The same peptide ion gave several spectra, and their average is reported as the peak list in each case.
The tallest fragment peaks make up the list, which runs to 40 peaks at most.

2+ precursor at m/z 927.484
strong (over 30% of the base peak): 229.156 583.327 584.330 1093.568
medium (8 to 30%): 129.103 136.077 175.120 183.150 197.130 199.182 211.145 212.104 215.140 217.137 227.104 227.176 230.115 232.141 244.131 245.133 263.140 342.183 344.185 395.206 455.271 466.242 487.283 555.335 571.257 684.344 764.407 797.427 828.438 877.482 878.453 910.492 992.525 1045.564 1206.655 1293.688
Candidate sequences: {"LTTSGTSLTDINALAYGR": 0.99}
Monoisotopic mass: 1852.9531 Da; Share of listed intensity explained: 29%; Backbone bonds with an ion: 10 of 17; Protein's organism: Escherichia coli
What each peak is:
| m/z | ion |
|---|---|
| 1093.568 | y10 |
| 992.525 | y9 |
| 175.120 | y1 |
| 764.407 | y7 |
| 215.140 | b2 |
| 466.242 | y4 |
| 136.077 | Y immonium |
| 395.206 | y3 |
| 1206.655 | y11 |
| 197.130 | b2-H2O |
| 232.141 | y2 |
| 1293.688 | y12 |

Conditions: Taxonomy: Escherichia coli. Note that fragmentation was by HCD.